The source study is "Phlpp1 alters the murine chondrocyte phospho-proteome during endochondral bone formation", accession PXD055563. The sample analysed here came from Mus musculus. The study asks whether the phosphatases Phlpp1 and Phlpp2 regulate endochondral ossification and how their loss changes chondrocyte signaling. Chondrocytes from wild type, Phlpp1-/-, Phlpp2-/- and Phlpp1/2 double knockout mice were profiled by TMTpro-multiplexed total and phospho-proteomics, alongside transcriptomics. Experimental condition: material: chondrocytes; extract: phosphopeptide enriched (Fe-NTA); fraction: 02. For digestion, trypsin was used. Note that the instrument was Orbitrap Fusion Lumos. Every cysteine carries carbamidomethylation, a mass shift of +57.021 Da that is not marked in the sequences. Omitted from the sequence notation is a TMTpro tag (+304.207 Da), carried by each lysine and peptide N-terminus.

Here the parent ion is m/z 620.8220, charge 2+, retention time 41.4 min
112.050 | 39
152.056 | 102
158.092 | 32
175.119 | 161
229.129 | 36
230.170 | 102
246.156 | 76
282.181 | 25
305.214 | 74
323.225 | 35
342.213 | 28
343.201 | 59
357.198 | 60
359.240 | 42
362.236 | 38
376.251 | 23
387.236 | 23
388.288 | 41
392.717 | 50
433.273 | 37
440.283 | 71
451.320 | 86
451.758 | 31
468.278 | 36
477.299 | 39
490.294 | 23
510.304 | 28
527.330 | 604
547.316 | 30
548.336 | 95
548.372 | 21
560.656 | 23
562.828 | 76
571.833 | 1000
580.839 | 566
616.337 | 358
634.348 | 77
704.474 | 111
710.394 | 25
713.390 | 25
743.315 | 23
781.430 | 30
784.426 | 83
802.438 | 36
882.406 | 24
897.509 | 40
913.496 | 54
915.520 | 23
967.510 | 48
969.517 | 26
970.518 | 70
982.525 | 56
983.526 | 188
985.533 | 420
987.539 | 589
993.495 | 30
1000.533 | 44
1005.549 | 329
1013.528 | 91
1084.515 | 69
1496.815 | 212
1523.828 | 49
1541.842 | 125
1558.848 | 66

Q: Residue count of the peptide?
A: It contains 10 residues.

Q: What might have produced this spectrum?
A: GAGGS[+79.9663]PALAR
Confidence in the match: 99%

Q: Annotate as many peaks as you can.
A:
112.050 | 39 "?"
152.056 | 102 "?"
158.092 | 32 "y1-NH3"
175.119 | 161 "y1"
229.129 | 36 "y2-NH3"
230.170 | 102 "?"
246.156 | 76 "y2"
282.181 | 25 "internal PAL"
305.214 | 74 "cleaved tag"
323.225 | 35 "?"
342.213 | 28 "y3-NH3"
343.201 | 59 "?"
357.198 | 60 "?"
359.240 | 42 "y3"
362.236 | 38 "b1"
376.251 | 23 "?"
387.236 | 23 "?"
388.288 | 41 "?"
392.717 | 50 "?"
433.273 | 37 "b2"
440.283 | 71 "?"
451.320 | 86 "?"
451.758 | 31 "?"
468.278 | 36 "?"
477.299 | 39 "?"
490.294 | 23 "b3"
510.304 | 28 "y5-NH3"
527.330 | 604 "y5"
547.316 | 30 "b4"
548.336 | 95 "?"
548.372 | 21 "?"
560.656 | 23 "?"
562.828 | 76 "?"
571.833 | 1000 "precursor-H3PO4++"
580.839 | 566 "?"
616.337 | 358 "b5-H3PO4"
634.348 | 77 "?"
704.474 | 111 "?"
710.394 | 25 "y8-H3PO4"
713.390 | 25 "b6-H3PO4"
743.315 | 23 "?"
781.430 | 30 "y9-H3PO4"
784.426 | 83 "b7-H3PO4"
802.438 | 36 "?"
882.406 | 24 "b7"
897.509 | 40 "b8-H3PO4"
913.496 | 54 "?"
915.520 | 23 "?"
967.510 | 48 "?"
969.517 | 26 "?"
970.518 | 70 "?"
982.525 | 56 "?"
983.526 | 188 "?"
985.533 | 420 "?"
987.539 | 589 "?"
993.495 | 30 "?"
1000.533 | 44 "?"
1005.549 | 329 "?"
1013.528 | 91 "?"
1084.515 | 69 "?"
1496.815 | 212 "?"
1523.828 | 49 "?"
1541.842 | 125 "?"
1558.848 | 66 "?"

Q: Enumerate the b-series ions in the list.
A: b1, b2, b3, b4 and b7.

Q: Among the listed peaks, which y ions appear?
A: y1, y2, y3 and y5.